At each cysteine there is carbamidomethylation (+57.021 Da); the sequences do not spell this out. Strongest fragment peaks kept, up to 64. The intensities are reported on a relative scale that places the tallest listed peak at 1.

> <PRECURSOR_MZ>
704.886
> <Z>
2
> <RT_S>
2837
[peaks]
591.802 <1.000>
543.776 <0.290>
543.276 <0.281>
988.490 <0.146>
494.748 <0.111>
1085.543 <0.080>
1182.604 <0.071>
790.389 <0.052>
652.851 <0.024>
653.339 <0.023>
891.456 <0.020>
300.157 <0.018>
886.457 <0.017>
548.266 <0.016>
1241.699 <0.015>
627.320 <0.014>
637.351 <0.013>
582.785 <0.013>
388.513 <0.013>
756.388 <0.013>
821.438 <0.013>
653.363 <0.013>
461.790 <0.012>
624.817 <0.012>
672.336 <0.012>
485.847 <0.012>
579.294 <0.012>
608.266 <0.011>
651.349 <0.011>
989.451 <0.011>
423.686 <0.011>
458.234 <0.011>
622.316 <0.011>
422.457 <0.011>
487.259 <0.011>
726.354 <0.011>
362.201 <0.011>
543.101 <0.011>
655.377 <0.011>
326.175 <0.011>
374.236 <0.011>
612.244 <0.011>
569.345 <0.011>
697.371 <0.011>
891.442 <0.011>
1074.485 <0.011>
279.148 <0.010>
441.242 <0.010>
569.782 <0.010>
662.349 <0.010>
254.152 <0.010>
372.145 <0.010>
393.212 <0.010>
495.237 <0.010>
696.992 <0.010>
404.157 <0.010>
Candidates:
* LLPPPTELVCNR [very strong]
Modified residues: only the fixed ones
Formula: C62H105N17O18S
Theoretical neutral mass: 1407.7544 Da
Matched intensity: 79%
Bond coverage: 6 of 11
Protein match: Glucagon receptor (GCGR, P47871)
Protein positions: 49-60
Species: Homo sapiens
Measured neutral mass: 1407.757 Da
Peptide ends: one end was not made by the enzyme
Residues the ladder does not order: E7-L8, V9-R12
Peak assignments:
548.266: y4
790.389: y6
891.442: y7
988.490: y8
494.748: y8²⁺
1085.543: y9
543.276: y9²⁺
1182.604: y10
591.802: y10²⁺
393.212: int. PPPT
543.776: y9²⁺ isotope

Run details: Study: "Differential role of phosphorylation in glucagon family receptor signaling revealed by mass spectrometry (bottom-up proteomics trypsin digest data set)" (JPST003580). Sample source (organism): Homo sapiens. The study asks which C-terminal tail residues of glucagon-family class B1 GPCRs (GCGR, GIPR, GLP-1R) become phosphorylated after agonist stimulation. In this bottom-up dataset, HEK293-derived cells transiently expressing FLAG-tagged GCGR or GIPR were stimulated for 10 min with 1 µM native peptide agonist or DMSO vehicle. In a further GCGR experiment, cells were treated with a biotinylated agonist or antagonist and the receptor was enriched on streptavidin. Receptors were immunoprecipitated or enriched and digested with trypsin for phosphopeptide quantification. FreeStyle 293-F lysates; anti-FLAG (or streptavidin) enrichment on AssayMap Bravo; reduction, alkylation, trypsin/Lys-C digest; nanoElute C18 80 min gradient on timsTOF Pro, DDA-PASEF and DIA-PASEF; Mascot search and Skyline quantification. Sample conditions: strain: FreeStyle 293-F; material: cells; treatment: vehicle (DMSO); time: 10 min. Enzymatic digestion was performed using trypsin.